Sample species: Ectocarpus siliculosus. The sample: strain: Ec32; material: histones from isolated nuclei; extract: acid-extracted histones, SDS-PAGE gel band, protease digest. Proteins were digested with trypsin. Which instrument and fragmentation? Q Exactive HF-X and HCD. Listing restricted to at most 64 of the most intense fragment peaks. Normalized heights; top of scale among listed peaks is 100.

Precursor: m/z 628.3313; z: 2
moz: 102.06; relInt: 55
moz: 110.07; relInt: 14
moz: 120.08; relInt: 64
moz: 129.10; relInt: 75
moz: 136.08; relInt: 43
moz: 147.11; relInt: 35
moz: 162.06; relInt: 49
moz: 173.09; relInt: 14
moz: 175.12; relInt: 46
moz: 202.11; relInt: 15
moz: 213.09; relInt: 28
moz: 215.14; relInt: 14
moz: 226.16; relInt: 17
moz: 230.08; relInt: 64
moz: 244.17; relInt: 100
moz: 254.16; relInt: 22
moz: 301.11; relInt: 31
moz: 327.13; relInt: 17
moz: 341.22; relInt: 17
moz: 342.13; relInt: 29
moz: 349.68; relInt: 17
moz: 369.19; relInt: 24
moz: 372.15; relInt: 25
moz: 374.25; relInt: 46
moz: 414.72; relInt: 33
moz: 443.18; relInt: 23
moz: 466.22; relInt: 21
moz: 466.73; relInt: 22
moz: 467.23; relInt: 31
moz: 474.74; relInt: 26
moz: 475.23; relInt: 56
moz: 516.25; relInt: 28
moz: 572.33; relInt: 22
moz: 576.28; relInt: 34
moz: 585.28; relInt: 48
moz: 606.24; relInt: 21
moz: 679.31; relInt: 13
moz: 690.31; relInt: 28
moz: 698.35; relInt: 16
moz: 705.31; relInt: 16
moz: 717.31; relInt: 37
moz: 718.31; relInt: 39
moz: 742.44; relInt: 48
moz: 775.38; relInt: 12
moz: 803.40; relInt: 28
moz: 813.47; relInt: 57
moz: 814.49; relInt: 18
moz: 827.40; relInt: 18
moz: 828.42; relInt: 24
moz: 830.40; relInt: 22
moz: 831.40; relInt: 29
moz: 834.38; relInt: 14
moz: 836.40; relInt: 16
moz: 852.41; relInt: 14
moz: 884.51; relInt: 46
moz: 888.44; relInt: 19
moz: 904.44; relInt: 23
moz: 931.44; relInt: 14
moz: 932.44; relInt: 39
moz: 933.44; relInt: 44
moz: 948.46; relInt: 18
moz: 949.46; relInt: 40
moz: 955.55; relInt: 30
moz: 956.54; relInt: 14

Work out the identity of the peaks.
Imm-F = 120.08, b3 = 230.08, y7 = 813.47, y6 = 742.44, y8 = 884.51, y1 = 175.12, b4 = 301.11, y9 = 955.55, b10 = 831.40, b5 = 372.15, y4 = 572.33, Imm-H = 110.07

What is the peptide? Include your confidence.
DGGAAAAGIFLHR
How sure: near certain